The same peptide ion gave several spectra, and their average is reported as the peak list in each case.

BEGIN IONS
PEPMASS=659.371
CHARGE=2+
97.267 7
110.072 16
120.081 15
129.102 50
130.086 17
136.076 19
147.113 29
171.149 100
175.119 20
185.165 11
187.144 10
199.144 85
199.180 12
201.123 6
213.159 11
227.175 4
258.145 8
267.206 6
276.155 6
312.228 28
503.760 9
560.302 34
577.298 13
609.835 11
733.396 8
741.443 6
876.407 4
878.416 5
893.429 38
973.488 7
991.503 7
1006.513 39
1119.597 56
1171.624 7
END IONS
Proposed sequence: VVLLC[+57.0215]RPGFEK
Match confidence: 99%
Modifications: carbamidomethylation on C5
Formula: C60H100N16O15S
Explained intensity: 86%
Cleavages seen: 8 of 10
From protein: Ribosomal RNA large subunit methyltransferase M (rlmM, P0ADR6)
Protein positions: 4-14
Organism: Escherichia coli
Stretches of unproven order: P7-F9
Matched peaks: y1 (147.113); y2 (276.155); y5 (577.298); y6 (733.396); y7 (893.429); y8 (1006.513); y8(2+) (503.760); y9 (1119.597); y9(2+) (560.302); y10(2+) (609.835); b2 (199.144); b3 (312.228); b6 (741.443); b10 (1171.624); y1-H2O (129.102); y1-NH3 (130.086); y2-H2O (258.145); y7-NH3 (876.407); a2 (171.149); int. VL-CO (185.165); int. LL-CO (199.180); int. VL (213.159); int. LL (227.175); imm(F) (120.081)

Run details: The sample under study is from Escherichia coli. Ion dissociation was performed by HCD.